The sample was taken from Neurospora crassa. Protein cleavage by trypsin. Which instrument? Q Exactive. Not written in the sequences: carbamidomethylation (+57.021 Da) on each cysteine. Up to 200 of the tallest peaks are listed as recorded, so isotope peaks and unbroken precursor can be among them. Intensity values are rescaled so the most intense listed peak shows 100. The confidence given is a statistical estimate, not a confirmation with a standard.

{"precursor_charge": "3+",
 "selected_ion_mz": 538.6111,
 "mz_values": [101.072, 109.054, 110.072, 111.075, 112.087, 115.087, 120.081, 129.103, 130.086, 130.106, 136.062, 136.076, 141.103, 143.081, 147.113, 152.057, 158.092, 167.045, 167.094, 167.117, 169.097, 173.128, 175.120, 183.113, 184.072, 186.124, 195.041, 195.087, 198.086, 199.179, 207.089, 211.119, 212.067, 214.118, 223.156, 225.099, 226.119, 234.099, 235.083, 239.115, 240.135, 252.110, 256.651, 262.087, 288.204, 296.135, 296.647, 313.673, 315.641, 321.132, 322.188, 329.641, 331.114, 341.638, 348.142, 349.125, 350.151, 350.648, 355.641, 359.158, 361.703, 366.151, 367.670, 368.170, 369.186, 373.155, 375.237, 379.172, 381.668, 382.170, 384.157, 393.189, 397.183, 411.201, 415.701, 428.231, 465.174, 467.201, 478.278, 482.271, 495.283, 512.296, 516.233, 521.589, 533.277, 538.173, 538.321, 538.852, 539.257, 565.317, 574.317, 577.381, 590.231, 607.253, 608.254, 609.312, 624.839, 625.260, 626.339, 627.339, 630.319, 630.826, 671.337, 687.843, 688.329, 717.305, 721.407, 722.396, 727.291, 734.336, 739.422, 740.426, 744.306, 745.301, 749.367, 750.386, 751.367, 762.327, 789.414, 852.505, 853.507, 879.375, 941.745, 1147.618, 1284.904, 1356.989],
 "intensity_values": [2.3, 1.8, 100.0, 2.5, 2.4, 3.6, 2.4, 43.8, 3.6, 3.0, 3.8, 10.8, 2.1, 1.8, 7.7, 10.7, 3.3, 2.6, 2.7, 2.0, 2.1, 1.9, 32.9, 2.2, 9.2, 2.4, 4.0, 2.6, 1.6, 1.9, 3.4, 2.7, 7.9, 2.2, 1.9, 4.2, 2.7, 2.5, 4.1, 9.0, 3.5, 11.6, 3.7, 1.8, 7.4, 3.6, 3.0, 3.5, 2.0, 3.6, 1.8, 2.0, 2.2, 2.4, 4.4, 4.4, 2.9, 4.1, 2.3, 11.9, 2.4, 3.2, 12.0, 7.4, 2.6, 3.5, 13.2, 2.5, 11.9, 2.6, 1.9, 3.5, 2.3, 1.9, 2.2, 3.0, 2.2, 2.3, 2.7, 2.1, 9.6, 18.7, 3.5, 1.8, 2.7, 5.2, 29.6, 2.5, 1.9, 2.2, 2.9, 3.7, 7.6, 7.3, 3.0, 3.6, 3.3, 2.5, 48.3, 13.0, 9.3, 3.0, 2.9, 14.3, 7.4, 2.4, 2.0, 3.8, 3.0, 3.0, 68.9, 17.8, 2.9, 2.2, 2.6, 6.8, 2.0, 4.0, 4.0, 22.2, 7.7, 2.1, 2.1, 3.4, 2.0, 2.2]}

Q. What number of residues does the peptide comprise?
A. 14 residues in total.

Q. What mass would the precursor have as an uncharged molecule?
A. 1612.811 Da, i.e. (m/z − 1.00728) × 3.

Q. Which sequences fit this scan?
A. NNHTGTHILNHSLR (very high, 99%)

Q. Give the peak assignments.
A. y(1) = 175.120, y(2) = 288.204, y(3) = 375.237, y(4) = 512.296, y(4)(2+) = 256.651, y(5) = 626.339, y(5)(2+) = 313.673, y(6) = 739.422, y(7) = 852.505, y(8)(2+) = 495.283, y(10) = 1147.618, y(10)(2+) = 574.317, y(11)(2+) = 624.839, y(13)(2+) = 750.386, b(3) = 366.151, b(4) = 467.201, b(4)(2+) = 234.099, b(6) = 625.260, b(7) = 762.327, b(7)(2+) = 381.668, y(1)-17 = 158.092, y(5)-17 = 609.312, y(6)-18 = 721.407, y(6)-17 = 722.396, y(6)-17(2+) = 361.703, y(10)-18(2+) = 565.317, b(2)-17 = 212.067, b(3)-18 = 348.142, b(3)-17 = 349.125, b(4)-18(2+) = 225.099, b(6)-18 = 607.253, b(7)-18 = 744.306, b(7)-17(2+) = 373.155, a(7) = 734.336, int. HT-28 = 211.119, int. HT = 239.115, int. NH = 252.110, int. HTG = 296.135, int. HTGT = 397.183, int. HILN = 478.278, Imm-H = 110.072, Imm-R-17 = 112.087, Imm-H M+1 = 111.075, b(7)(2+) M+1 = 382.170, b(6)-18 M+1 = 608.254, y(5) M+1 = 627.339, y(6) M+1 = 740.426, y(7) M+1 = 853.507

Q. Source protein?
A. Alanine--tRNA ligase (ALA1, Q7SHP9), residues 743 to 756.

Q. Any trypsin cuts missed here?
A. Zero missed sites.

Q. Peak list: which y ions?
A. y1, y2, y3, y4, y5, y6, y7, y8, y10, y11 and y13.